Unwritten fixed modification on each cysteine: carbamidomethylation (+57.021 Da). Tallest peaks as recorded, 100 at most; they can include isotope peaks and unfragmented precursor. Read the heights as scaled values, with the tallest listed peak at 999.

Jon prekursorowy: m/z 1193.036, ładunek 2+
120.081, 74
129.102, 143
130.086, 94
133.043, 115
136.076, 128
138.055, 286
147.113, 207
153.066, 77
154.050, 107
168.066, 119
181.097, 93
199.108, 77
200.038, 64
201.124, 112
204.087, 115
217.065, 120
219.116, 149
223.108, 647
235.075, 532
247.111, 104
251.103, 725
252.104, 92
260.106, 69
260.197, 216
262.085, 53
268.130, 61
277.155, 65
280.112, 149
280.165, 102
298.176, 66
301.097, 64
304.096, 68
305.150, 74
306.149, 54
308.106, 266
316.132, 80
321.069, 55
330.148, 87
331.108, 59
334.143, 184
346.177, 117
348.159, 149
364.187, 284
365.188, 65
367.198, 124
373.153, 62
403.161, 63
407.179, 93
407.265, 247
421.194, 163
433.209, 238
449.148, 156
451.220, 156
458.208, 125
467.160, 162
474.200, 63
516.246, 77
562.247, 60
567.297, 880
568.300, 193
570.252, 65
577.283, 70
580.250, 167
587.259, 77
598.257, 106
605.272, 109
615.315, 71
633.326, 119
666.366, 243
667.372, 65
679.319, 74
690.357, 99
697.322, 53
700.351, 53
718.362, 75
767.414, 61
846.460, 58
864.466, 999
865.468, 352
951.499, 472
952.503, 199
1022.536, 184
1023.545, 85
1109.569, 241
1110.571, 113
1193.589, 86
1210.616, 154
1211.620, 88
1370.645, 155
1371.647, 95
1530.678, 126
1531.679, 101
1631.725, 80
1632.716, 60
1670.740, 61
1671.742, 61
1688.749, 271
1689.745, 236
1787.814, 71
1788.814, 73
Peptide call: SYLSM(ox)VGTCCTSASPTVCFLK (confidence 99%)
Elemental formula: C100H161N25O34S4 | Theoretical neutral mass: 2384.0521 Da | Intensity explained: 83% | Backbone bonds with an ion: 19 of 20 | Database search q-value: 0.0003 | Measured neutral mass: 2384.057 Da | Residues the ladder does not order: S1-Y2
Fragment ions: 147.113 y1+, 260.197 y2+, 407.265 y3+, 567.297 y4+, 666.366 y5+, 767.414 y6+, 864.466 y7+, 951.499 y8+, 1022.536 y9+, 1109.569 y10+, 1210.616 y11+, 1370.645 y12+, 1530.678 y13+, 1631.725 y14+, 1688.749 y15+, 1787.814 y16+, 251.103 b2+, 364.187 b3+, 451.220 b4+, 598.257 b5+, 697.322 b6+, 129.102 y1-H2O+, 130.086 y1-NH3+, 846.460 y7-H2O+, 1670.740 y15-H2O+, 346.177 b3-H2O+, 433.209 b4-H2O+, 580.250 b5-H2O+, 633.326 b6-CH4SO+, 679.319 b6-H2O+, 223.108 a2+, 181.097 int PT-H2O, 199.108 int PT, 201.124 int LS, 217.065 int SM(ox)-H2O, 219.116 int M(ox)V-CO, 235.075 int SM(ox), 247.111 int M(ox)V, 260.106 int VC, 262.085 int TC, 277.155 int YL, 280.112 int CF-CO, 280.165 int PTV-H2O, 298.176 int PTV, 308.106 int CF, 316.132 int SM(ox)V-H2O, 321.069 int CC, 330.148 int LSM(ox)-H2O, 334.143 int SM(ox)V, 348.159 int LSM(ox), 407.179 int VCF, 421.194 int CFL, 458.208 int PTVC, 718.362 int PTVCFL, 120.081 F immonium, 133.043 C(cam) immonium, 136.076 Y immonium, 252.104 b2+ isotope, 365.188 b3+ isotope, 568.300 y4+ isotope, 667.372 y5+ isotope, 865.468 y7+ isotope, 952.503 y8+ isotope, 1023.545 y9+ isotope, 1110.571 y10+ isotope, 1211.620 y11+ isotope, 1371.647 y12+ isotope, 1531.679 y13+ isotope, 1632.716 y14+ isotope, 1671.742 y15-H2O+ isotope, 1689.745 y15+ isotope, 1788.814 y16+ isotope

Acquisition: Digest: trypsin. The measurements used Q Exactive as the mass spectrometer and HCD for fragmentation.